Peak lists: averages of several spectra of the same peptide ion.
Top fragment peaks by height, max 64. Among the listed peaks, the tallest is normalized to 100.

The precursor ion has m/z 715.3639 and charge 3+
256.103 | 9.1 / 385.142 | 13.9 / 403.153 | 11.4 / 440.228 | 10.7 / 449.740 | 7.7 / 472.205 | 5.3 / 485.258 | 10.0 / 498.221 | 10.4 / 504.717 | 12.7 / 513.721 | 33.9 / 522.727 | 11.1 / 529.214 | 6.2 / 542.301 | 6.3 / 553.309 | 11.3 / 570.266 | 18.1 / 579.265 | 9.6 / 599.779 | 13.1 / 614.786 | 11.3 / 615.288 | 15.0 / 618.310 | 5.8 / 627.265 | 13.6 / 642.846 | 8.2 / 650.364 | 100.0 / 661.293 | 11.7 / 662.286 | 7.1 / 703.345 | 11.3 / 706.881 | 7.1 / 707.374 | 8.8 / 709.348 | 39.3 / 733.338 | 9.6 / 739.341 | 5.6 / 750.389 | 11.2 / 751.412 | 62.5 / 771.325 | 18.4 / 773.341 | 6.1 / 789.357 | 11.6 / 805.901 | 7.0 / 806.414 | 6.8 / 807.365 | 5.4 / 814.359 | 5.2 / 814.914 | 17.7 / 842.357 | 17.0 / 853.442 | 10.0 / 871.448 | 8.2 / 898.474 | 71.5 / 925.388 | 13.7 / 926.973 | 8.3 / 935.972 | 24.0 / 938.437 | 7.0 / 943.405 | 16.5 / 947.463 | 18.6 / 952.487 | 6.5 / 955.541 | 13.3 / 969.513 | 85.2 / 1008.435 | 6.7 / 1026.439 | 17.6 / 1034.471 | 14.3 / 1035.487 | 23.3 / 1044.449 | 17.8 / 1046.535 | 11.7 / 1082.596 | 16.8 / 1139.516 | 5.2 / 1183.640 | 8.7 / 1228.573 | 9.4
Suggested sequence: W[+15.9949]AELESGATTIAFTPLHQR (very high, 99%)
Elemental formula: C96H146N26O30 | Monoisotopic mass: 2143.0698 Da | Intensity explained: 65% | Residues the ladder does not order: W1-A2, G7-A8, H17-R19
Assignments: y3 440.23 | y4 553.31 | y5 650.36 | y6 751.41 | y7 898.47 | y7 2+ 449.74 | y8 969.51 | y8 2+ 485.26 | y9 1082.60 | y10 1183.64 | y11 2+ 642.85 | y13 2+ 706.88 | y14 2+ 750.39 | y15 2+ 814.91 | y16 2+ 871.45 | y17 2+ 935.97 | b3 403.15 | y8-NH3 952.49 | y15-H2O 2+ 805.90 | y17-H2O 2+ 926.97 | b2-H2O 256.10 | b3-H2O 385.14 | b4-H2O 498.22 | b5-H2O 627.27 | b7-H2O 771.33 | b8-H2O 842.36 | b9-H2O 943.41 | b10-H2O 1044.45 | b12-H2O 1228.57 | precursor-H2O 3+ 709.35 | y13 2+ 13C 707.37 | y15-H2O 2+ 13C 806.41

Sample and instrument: organism=Zea mays. Fragmentation = CID.